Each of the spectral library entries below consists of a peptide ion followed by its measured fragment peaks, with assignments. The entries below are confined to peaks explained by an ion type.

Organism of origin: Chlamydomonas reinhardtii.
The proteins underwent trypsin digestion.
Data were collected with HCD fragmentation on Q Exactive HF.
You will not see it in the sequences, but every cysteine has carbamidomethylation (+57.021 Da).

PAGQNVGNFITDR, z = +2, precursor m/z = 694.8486
101.071 <163> imm Q
120.081 <333> imm F
141.102 <481> a2
169.097 <477> b2
175.119 <999> y1
226.119 <775> b3
354.176 <211> b4
391.193 <243> y3
451.197 <134> b5-NH3
468.218 <137> b5
504.278 <147> y4
822.412 <738> y7
921.470 <246> y8
1035.515 <241> y9
1220.595 <305> y11
Assignment confidence: 99%

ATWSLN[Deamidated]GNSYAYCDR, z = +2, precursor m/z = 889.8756
136.076 <39> imm Y
145.097 <45> a2
155.081 <65> b2-H2O
159.092 <999> imm W
173.092 <131> b2
175.119 <217> y1
256.107 <96> internal WS-H2O
270.124 <39> internal TW-H2O
274.117 <77> internal WS
288.132 <64> internal TW
341.160 <147> b3-H2O
428.193 <157> b4-H2O
433.145 <52> y3-NH3
446.204 <81> b4
450.174 <125> y3
613.241 <178> y4
684.274 <225> y5
847.333 <84> y6
934.359 <60> y7
1048.411 <64> y8
1105.436 <264> y9
1202.463 <50> y10-H2O
1203.421 <111> y10-NH3
1220.459 <552> y10
1333.556 <215> y11
1420.588 <193> y12
Assignment confidence: 98%

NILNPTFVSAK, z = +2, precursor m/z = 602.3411
120.081 <110> imm F
129.102 <128> y1-H2O
130.086 <69> y1-NH3
147.113 <86> y1
200.139 <999> a2
201.123 <164> y2-NH3
211.108 <56> b2-NH3
218.150 <59> y2
228.134 <410> b2
305.181 <113> y3
341.217 <67> b3
346.175 <71> internal PTF
404.250 <83> y4
445.243 <47> internal PTFV
532.274 <42> internal PTFVS
551.319 <68> y5
749.418 <248> y7
976.541 <109> y9
Assignment confidence: 99%

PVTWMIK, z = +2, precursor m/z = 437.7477
129.102 <229> y1-H2O
130.086 <245> y1-NH3
147.113 <307> y1
159.092 <131> imm W
169.134 <999> a2
173.129 <613> internal VT-CO
197.129 <233> b2
201.123 <152> internal VT
202.124 <49> internal VT isotope
242.187 <51> y2-H2O
260.140 <93> internal TW-CO
260.197 <269> y2
280.166 <58> b3-H2O
288.134 <553> internal TW
289.163 <78> y4^2+
298.176 <99> b3
318.126 <82> internal WM
391.238 <216> y3
419.174 <200> internal TWM
577.310 <87> y4
678.362 <289> y5
777.430 <134> y6
Assignment confidence: 99%

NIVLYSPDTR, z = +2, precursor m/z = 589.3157
136.076 <75> imm Y
175.119 <133> y1
185.092 <28> internal SP
185.164 <84> internal IV-CO
200.139 <999> a2
213.160 <50> internal IV
228.134 <563> b2
276.166 <583> y2
327.202 <250> b3
471.219 <59> y4-NH3
488.243 <70> y4
575.278 <143> y5
738.340 <313> y6
851.424 <375> y7
950.492 <370> y8
Assignment confidence: 99%

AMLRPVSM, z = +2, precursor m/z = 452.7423
104.053 <353> imm M
150.058 <817> y1
175.090 <898> a2
203.085 <281> b2
237.090 <399> y2
433.209 <108> y4
472.271 <204> b4
589.312 <157> y5
640.396 <423> a6
668.388 <174> b6
684.385 <110> y6-H2O
702.396 <999> y6
727.425 <151> a7
737.405 <73> b7-H2O
755.419 <117> b7
833.434 <147> y7
Assignment confidence: 99%